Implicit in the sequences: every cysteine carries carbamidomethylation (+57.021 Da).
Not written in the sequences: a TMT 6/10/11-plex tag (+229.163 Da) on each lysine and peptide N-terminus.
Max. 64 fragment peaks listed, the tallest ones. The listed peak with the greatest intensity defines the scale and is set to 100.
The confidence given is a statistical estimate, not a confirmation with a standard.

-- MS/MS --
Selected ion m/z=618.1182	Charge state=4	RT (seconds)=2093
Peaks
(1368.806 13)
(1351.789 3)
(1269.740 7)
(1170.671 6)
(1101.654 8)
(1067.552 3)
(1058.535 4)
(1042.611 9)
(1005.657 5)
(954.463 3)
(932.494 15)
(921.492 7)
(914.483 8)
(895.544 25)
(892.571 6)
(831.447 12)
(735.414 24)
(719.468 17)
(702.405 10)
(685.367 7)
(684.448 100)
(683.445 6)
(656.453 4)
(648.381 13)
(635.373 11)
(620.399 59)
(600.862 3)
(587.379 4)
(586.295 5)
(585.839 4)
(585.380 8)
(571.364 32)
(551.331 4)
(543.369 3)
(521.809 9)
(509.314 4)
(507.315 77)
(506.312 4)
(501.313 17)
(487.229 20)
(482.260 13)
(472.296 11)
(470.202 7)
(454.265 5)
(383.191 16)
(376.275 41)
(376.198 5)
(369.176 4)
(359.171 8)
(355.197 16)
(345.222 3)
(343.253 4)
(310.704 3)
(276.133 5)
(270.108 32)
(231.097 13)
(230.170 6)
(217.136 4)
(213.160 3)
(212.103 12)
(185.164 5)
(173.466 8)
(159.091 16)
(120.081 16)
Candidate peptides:
1) IEVIPNFQVVPGDIVIMK [0.99]
Elemental formula: C110[13C]8H195N23[15N]2O29S
Calculated mass: 2468.4482 Da
Precursor error: -1.8 ppm
Intensity explained: 69%
Bonds covered: 13 of 17
Stretches of unproven order: P5-N6, P11-I14
Matched peaks: 120.081 [immonium F] | 185.164 [int(VI-28)] | 212.103 [int(PN)] | 213.160 [int(VI)] | 230.170 [intact tag] | 270.108 [int(PGD)] | 276.133 [int(FQ)] | 310.704 [y3^2+] | 343.253 [b1] | 359.171 [int(PNF)] | 369.176 [int(VPGD)] | 376.275 [y1] | 383.191 [int(PGDI)] | 472.296 [b2] | 482.260 [int(PGDIV)] | 487.229 [int(PNFQ)] | 507.315 [y2] | 543.369 [a3] | 551.331 [y8^2+] | 571.364 [b3] | 586.295 [int(PNFQV)] | 600.862 [y9^2+] | 620.399 [y3] | 656.453 [a4] | 684.448 [b4] | 685.367 [int(PNFQVV)] | 719.468 [y4] | 895.544 [b6] | 1042.611 [b7] | 1101.654 [y8] | 1170.671 [b8] | 1269.740 [b9] | 1351.789 [b10-17] | 1368.806 [b10]

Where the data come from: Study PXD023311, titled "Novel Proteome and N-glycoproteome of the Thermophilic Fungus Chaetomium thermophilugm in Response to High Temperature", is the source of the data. organism=Thermochaetoides thermophila. Sample details: strain: CGMCC 3.17990; material: mycelium; medium: CCM medium; time: 3 days growth; temperature: 30, 50 and 55 °C mixed in one TMT set; fraction: 18. Protease for the digest: trypsin. Spectra were acquired by HCD fragmentation; the instrument was Q Exactive Plus.